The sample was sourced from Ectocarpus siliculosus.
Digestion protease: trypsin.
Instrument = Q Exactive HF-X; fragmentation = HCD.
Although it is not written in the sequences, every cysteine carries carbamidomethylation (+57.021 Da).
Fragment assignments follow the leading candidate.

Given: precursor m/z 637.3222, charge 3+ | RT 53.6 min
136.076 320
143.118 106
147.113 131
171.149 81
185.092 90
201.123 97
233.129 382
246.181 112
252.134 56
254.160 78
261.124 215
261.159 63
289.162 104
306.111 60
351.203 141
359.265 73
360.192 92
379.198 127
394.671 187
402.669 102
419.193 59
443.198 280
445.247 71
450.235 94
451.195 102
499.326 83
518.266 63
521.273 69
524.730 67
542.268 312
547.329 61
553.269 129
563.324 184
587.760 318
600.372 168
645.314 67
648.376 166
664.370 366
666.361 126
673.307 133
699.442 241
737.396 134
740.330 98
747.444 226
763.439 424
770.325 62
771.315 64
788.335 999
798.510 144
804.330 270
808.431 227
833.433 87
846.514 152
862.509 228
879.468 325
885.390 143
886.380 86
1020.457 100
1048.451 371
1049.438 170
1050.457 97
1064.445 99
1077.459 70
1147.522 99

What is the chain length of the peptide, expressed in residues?
Residues: 17.

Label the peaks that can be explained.
147.113 [y(1) +K]; 246.181 [y(2) +V]; 359.265 [y(3) +I]; 563.324 [y(5) +GM[Oxidation]]; 664.370 [y(6) +T]; 763.439 [y(7) +V]; 862.509 [y(8) +V]; 254.160 [b(2) +RP]; 542.268 [b(5) +SSN]; 673.307 [b(6) +M]; 788.335 [b(7) +D]; 394.671 [b(7)^2]; 885.390 [b(8) +P]; 443.198 [b(8)^2]; 1048.451 [b(9) +Y]; 524.730 [b(9)^2]; 1147.522 [b(10) +V]; 499.326 [y(5)-CH4SO]; 600.372 [y(6)-CH4SO]; 699.442 [y(7)-CH4SO]; 798.510 [y(8)-CH4SO]; 770.325 [b(7)-H2O]; 771.315 [b(7)-NH3]; 645.314 [a(6)]; 1020.457 [a(9)]; 185.092 [int(PS)]; 201.123 [int(VT)]; 233.129 [int(PY-CO)]; 261.124 [int(PY)]; 306.111 [int(TGM[Oxidation])]; 360.192 [int(PYV)]; 419.193 [int(TGM[Oxidation]I)]; 136.076 [immonium Y]

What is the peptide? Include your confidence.
1) RPSSNMDPYVVTGM[Oxidation]IVK	very high, 99%

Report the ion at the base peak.
m/z: 788.335 | Ion: b(7) | Description: the first 7 residues (RPSSNMD), charge 1+

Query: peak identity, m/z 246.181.
What appears at m/z 246.181 is y(2), namely the last 2 residues (VK), charge 1+.